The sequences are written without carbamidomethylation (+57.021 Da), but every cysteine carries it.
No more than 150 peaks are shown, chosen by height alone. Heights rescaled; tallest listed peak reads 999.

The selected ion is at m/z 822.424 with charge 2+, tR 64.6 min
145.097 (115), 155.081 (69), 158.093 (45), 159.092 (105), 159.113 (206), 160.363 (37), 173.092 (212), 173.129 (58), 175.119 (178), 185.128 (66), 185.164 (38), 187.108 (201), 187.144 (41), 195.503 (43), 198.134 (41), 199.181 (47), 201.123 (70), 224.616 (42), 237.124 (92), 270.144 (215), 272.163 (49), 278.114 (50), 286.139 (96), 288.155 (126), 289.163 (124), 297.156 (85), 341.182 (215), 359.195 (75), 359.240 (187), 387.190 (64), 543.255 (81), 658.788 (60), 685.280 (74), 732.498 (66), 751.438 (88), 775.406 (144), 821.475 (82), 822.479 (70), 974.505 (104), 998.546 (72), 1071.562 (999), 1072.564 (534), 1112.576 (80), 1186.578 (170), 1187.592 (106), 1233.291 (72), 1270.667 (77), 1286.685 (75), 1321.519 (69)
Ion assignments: y1+ +R 175.12 | y3+ +AL 359.24 | y7+ 775.41 | y9+ +AQ 974.51 | y10+ +P 1071.56 | y11+ +D 1186.58 | b2+ +SV 187.11 | b3+ +T 288.16 | b4+ +A 359.20 | y1-NH3+ 158.09 | b3-H2O+ 270.14 | b4-H2O+ 341.18 | a2+ 159.11 | internal TA-CO 145.10 | internal TA-H2O 155.08 | internal TA 173.09 | internal VT-CO 173.13 | internal AL 185.13 | internal VT 201.12 | internal AVD 286.14 | internal PAQ 297.16 | internal TAVD 387.19 | y10+ isotope 1072.56 | y11+ isotope 1187.59
Leading candidate: SVTAVDPAQGMIDALR
P(correct): 99%
Explained intensity: 72%; Source protein: Malonyl-[acyl-carrier protein] O-methyltransferase (MMYC01_206009, A0A175VRR8); Residues: 68-83; Precursor neutral mass: 1642.833 Da; Stretches of unproven order: S1-V2, A8-Q9, G10-D13, A14-L15

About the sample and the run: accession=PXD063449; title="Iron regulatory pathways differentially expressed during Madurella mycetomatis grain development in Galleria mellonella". The specimen is from Madurella mycetomatis. Sample conditions: strain: MM55; material: mycelia; treatment: iron limitation; time: 7 days; medium: iron-deplete yeast nitrogen base with glucose and glutamine, pH 6.5; extract: SDS lysate, FASP tryptic digest. Protease: trypsin. Fragmentation was carried out by HCD, with Q Exactive as the instrument.